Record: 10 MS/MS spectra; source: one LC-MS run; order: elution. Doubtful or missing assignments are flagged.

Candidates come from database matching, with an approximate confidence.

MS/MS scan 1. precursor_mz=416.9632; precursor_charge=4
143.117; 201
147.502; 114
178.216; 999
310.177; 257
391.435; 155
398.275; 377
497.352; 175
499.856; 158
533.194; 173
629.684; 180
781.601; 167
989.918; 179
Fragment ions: 310.18: y2, 398.28: b4, 497.35: b5
First choice: KAVVVC[Carbamidomethyl]PK[GG]DEDYK
Probability: 0.85
Other possibilities: something else 0.15

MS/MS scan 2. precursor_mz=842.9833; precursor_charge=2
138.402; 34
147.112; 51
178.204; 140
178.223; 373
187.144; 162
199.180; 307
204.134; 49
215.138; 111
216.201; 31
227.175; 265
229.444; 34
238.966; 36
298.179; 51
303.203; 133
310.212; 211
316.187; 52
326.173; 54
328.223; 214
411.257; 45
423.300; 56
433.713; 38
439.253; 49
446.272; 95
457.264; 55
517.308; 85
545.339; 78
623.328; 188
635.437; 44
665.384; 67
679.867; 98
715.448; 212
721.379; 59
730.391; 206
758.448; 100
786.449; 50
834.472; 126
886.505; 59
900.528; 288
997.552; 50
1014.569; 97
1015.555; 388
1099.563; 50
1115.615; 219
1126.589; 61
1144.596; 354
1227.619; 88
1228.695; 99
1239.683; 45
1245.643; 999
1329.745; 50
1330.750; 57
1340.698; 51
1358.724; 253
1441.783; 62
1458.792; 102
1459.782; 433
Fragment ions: 147.11: y1, 199.18: a2, 204.13: y2, 227.18: b2, 316.19: int TLT, 328.22: a3, 439.25: b4-H2O, 446.27: y3, 457.26: b4, 517.31: y4, 665.38: y11++, 721.38: y12-NH3++, 758.45: y6, 786.45: y13++, 834.47: precursor-NH3++, 886.51: y7, 997.55: y8-NH3, 1014.57: y8, 1115.62: y9, 1228.70: y10, 1239.68: b11, 1329.75: y11, 1330.75: y11 13C, 1458.79: y12
First choice: IIETLTQQLQAK[GG]GK
Probability: 0.98

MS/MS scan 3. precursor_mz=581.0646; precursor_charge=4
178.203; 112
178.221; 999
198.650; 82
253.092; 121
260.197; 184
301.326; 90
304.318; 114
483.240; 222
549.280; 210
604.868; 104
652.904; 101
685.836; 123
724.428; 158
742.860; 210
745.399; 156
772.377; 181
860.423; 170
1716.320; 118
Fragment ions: 260.20: y2, 724.43: y6, 742.86: b13++, 772.38: b7
First choice: AGRPQFDDQGK[GG]AVILVHDIK
Probability: 0.60
Other possibilities: something else 0.40

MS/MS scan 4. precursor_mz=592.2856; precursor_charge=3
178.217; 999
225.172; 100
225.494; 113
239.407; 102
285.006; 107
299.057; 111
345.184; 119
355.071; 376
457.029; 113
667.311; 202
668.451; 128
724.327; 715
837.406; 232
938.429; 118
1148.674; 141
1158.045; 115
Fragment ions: 667.31: y6, 724.33: y7, 837.41: y8, 938.43: b7
First choice: SK[GG]LTFSC[Carbamidomethyl]LGGSDNFK
Probability: 0.60
Other possibilities: something else 0.40

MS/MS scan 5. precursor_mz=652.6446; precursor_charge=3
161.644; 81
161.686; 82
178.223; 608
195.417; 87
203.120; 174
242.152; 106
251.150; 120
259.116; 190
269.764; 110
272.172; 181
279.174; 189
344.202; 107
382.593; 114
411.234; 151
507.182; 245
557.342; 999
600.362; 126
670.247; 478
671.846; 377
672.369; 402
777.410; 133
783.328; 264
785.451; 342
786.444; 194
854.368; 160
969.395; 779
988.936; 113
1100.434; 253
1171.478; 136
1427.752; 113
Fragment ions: 279.17: y4++, 411.23: int PAK[GG], 507.18: b4, 557.34: y4, 670.25: b5, 672.37: y5, 783.33: b6, 785.45: y6, 854.37: b7, 969.40: b8, 1100.43: b9, 1171.48: b10
First choice: [Gln->pyro-Glu]-QHEEYIADMALDPAK[GG]K
Probability: 0.95

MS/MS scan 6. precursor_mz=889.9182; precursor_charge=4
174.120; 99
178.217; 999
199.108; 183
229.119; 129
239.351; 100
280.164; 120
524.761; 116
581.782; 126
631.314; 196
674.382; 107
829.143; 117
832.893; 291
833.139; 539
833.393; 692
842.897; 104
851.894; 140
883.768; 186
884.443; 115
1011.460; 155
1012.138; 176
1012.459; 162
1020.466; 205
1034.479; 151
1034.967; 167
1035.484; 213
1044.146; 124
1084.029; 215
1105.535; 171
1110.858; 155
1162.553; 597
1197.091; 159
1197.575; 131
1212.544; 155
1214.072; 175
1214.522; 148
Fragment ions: 229.12: b2, 524.76: y7++, 581.78: y9++, 631.31: y10++, 832.89: y28++++, 833.14: y28++++ 13C, 833.39: y28++++ 13C2, 1011.46: y17-NH3++, 1044.15: y26+++, 1084.03: y18++, 1105.54: y8, 1162.55: y9
First choice: IDPTVTM[Oxidation]MQVEEKPDVTYSDVGGC[Carbamidomethyl]K[GG]EQIEK
Probability: 0.25
Other possibilities: IDPTVTMM[Oxidation]QVEEKPDVTYSDVGGC[Carbamidomethyl]K[GG]EQIEK 0.25; IDPTVTM[Oxidation]MQVEEKPDVTYSDVGGC[Carbamidomethyl]KEQIEK[GG] 0.10; something else 0.40
The peaks do not settle the modification site.

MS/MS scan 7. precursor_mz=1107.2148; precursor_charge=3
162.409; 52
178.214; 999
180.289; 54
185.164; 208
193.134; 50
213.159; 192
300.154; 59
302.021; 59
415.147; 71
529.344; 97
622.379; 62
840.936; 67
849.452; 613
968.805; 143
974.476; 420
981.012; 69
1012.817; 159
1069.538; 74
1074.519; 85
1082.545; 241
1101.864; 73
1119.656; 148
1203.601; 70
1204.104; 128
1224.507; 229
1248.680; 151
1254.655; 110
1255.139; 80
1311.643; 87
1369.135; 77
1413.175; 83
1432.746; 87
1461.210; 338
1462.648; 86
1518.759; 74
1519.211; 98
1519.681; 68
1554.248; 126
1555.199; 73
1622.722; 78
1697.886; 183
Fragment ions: 185.16: a2, 213.16: b2, 300.15: int LAD, 415.15: int DPSD, 529.34: y4, 840.94: y14-NH3++, 849.45: y14++, 1012.82: y25+++, 1082.55: y18++, 1119.66: y9, 1203.60: y19++, 1204.10: y19++ 13C, 1248.68: y10, 1311.64: y21++, 1461.21: y24++, 1554.25: y26++, 1622.72: b14, 1697.89: y14
First choice: VLADPSDDTK[GG]GFFDPNTHENLTYVQLLR
Probability: 0.90

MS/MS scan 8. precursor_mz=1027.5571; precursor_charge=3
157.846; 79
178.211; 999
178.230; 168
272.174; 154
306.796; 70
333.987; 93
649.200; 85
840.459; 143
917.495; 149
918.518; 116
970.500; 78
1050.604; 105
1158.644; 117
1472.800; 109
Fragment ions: 840.46: b8, 917.50: y7, 1050.60: b10, 1158.64: y9, 1472.80: y12
First choice: VALRGEDVPLTEQTVSQVLQSAK[GG]EQIK
Probability: 0.60
Other possibilities: something else 0.40

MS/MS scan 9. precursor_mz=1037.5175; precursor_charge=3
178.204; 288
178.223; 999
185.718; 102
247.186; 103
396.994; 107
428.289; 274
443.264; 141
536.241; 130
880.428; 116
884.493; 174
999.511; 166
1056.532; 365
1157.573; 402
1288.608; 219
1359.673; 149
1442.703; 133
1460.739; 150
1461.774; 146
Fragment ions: 428.29: y4, 443.26: b3, 884.49: y9, 999.51: y10, 1056.53: y11, 1157.57: y12, 1288.61: y13, 1359.67: y14, 1442.70: y15-H2O
First choice: SK[GG]IVEFLQSFDEITAMTGDGVNDAPALK
Probability: 0.90

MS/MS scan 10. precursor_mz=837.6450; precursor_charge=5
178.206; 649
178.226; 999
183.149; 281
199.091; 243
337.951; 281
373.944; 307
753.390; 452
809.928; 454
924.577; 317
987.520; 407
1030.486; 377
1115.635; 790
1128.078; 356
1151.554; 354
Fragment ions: 753.39: y14++, 809.93: y15++, 1115.64: y10, 1128.08: b18++
First choice: GFK[GG]DQIYDIFQKLNSNTQVVLLSATMPSDVLEVTKK
Probability: 0.55
Other possibilities: something else 0.45

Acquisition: The sample originates from Homo sapiens. Conditions of this sample: strain: HEK293T; material: cells; genotype: mysterin RING finger mutant (H4014N) overexpression; extract: K-ε-GG ubiquitin remnant peptide enrichment. The peptides result from digestion with trypsin. The instrument in this experiment was Orbitrap Fusion Lumos; ions were fragmented by HCD.